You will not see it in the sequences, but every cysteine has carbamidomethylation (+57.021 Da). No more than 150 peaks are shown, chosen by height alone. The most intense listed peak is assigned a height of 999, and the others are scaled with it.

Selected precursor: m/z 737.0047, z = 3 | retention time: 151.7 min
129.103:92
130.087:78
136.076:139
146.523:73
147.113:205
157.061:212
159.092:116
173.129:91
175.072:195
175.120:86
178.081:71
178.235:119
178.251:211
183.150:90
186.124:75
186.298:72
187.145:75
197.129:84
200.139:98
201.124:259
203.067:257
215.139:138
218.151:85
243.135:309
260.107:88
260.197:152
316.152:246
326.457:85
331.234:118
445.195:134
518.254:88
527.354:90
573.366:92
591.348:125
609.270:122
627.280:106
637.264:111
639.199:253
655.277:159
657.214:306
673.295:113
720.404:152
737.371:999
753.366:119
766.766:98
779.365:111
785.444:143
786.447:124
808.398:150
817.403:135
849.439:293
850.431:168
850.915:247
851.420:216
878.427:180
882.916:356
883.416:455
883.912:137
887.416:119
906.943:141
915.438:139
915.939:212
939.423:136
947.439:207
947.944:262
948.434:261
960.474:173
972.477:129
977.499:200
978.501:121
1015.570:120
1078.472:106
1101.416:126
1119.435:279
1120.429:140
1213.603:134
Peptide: SDLEMQYETLQEELM[Oxidation]ALK, carrying a sodium ion in place of a proton (+21.982 Da) at an undetermined site
Certainty: probable
Source protein: Keratin, type I cytoskeletal 9 (KRT9, P35527)
Taxon: Homo sapiens
Observed mass: 2207.992 Da
Assignments: y1 at 147.113, y2 at 260.197, y3 at 331.234, y5 at 591.348, y6 at 720.404, y7 at 849.439, y8 at 977.499, y12^2+ at 753.366, y13^2+ at 817.403, y14^2+ at 882.916, y15^2+ at 947.439, b2 at 203.067, b3 at 316.152, b4 at 445.195, b9 at 1119.435, y1-18 at 129.103, y1-17 at 130.087, y5-64 at 527.354, y7-64 at 785.444, y8-17 at 960.474, y13-18^2+ at 808.398, y14-64^2+ at 850.915, y15-64^2+ at 915.438, b9-18 at 1101.416, a2 at 175.072, immonium Y at 136.076, y7-64 isotope at 786.447, y14-64^2+ isotope at 851.420, y14^2+ isotope at 883.416, y14^2+ 2nd isotope at 883.912, y15-64^2+ isotope at 915.939, y15^2+ isotope at 947.944, y8 isotope at 978.501, b9 isotope at 1120.429

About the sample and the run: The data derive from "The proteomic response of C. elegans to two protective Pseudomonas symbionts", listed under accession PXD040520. The sample analysed here came from Caenorhabditis elegans. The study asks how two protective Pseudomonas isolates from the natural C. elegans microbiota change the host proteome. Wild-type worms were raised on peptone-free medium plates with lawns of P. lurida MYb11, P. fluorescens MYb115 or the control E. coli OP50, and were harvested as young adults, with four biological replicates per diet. The sample: material: whole body; genotype: wild type; treatment: Escherichia coli OP50 (control); time: 12 h post L4 (young adult); medium: peptone-free medium plates. Digestion protease: trypsin. Spectra were recorded on Orbitrap Fusion Lumos using HCD fragmentation.